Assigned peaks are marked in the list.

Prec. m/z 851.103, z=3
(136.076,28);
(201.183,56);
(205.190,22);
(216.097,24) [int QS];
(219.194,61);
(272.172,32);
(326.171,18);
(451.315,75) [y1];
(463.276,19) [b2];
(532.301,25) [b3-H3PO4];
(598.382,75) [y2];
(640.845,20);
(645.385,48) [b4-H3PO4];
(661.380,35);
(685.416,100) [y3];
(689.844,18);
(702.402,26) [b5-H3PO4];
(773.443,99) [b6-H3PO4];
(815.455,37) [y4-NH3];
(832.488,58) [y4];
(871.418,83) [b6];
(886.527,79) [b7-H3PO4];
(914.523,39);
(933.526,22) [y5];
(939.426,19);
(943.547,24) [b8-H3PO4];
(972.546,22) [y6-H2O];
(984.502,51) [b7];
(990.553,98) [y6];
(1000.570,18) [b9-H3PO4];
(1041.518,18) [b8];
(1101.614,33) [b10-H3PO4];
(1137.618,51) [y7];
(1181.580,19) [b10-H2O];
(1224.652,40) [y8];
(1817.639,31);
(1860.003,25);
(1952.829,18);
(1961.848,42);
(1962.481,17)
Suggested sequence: [+304.2054]-SAS[+79.9663]IGALGGTQSFGTFSFK[+304.2054]
Estimated confidence: 0.98
Modified residues: an iTRAQ 8-plex tag on the N-terminus, phosphorylation on S3 and an iTRAQ 8-plex tag on K19; Molecular formula: C98[13C]14H176N27[15N]2O36P; Calculated monoisotopic mass: 2550.2981 Da; Intensity explained: 70%; Cleavages seen: 12 of 18; Observed mass: 2550.287 Da; Stretches of unproven order: S1-A2, S3-A6, G9-Q11

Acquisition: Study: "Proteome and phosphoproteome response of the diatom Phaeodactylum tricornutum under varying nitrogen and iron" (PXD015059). Organism of origin: Phaeodactylum tricornutum. Recorded for this sample: material: cells; fraction: fraction 2. Acquisition was done on LTQ Orbitrap Velos.